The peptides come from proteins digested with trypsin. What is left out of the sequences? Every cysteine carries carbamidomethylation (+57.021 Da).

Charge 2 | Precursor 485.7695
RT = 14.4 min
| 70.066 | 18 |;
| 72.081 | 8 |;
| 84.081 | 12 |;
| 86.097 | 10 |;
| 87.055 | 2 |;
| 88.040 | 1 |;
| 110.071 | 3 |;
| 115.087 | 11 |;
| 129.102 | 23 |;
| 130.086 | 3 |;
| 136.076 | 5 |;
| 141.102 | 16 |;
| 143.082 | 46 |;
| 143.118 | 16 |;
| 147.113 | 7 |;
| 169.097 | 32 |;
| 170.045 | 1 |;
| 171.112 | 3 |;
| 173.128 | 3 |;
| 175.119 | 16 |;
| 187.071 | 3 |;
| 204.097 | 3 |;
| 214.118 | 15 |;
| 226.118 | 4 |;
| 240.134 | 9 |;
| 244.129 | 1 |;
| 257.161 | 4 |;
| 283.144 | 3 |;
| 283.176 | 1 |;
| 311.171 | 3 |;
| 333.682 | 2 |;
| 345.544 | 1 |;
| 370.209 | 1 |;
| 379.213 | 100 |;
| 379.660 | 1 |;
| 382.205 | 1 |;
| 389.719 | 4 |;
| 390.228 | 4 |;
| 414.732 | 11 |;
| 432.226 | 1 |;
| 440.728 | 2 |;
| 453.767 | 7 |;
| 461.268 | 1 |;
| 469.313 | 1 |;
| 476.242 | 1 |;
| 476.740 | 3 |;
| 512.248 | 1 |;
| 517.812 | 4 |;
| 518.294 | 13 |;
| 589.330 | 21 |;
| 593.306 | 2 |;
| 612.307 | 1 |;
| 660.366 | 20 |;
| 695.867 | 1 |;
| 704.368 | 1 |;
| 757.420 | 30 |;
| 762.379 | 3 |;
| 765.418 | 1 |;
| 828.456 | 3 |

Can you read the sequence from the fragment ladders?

In neutral form, the 2+ precursor at m/z 485.7695 has a mass of 969.524 Da.

The y series is read from the C-terminus and starts from water plus a proton (19.018):
y1 147.113: +128.095 = K
y(n) 461.268: +314.155 = maybe K + W, or Q + W; order not shown
y(n) 518.294: +57.026 = G
y(n) 589.330: +71.036 = A
y(n) 660.366: +71.036 = A
y(n) 757.420: +97.054 = P
y(n) 828.456: +71.036 = A
Delta (MH+ - last y): 142.08 = maybe A + A

b ladder as read from the N-terminus, with a proton (1.007) as the base:
b2 143.082: +142.075 = maybe A + A
b3 214.118: +71.036 = A
b4 311.171: +97.053 = P
b5 382.205: +71.034 = A

These steps get as far as [142.075]APAAG[314.155]K, leaving the gaps open.

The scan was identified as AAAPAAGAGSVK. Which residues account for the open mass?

142.075 Da is AA, whose residues add up to 142.074.
314.155 Da is AGSV, whose residues add up to 314.159.
Calculated mass 969.524 Da; observed 969.524 Da.

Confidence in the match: confident, 99%
Fragment ions:
147.113: y1
461.268: y5
518.294: y6
589.330: y7
660.366: y8
757.420: y9
379.213: y9^2+
828.456: y10
414.732: y10^2+
143.082: b2
214.118: b3
311.171: b4
382.205: b5
129.102: y1-H2O
130.086: y1-NH3
370.209: y9-H2O^2+
115.087: a2
283.176: a4
141.102: internal AP-CO
169.097: internal AP
226.118: internal GSV-H2O
240.134: internal AAP
244.129: internal GSV
70.066: Imm-P
72.081: Imm-V
84.081: Imm-K-NH3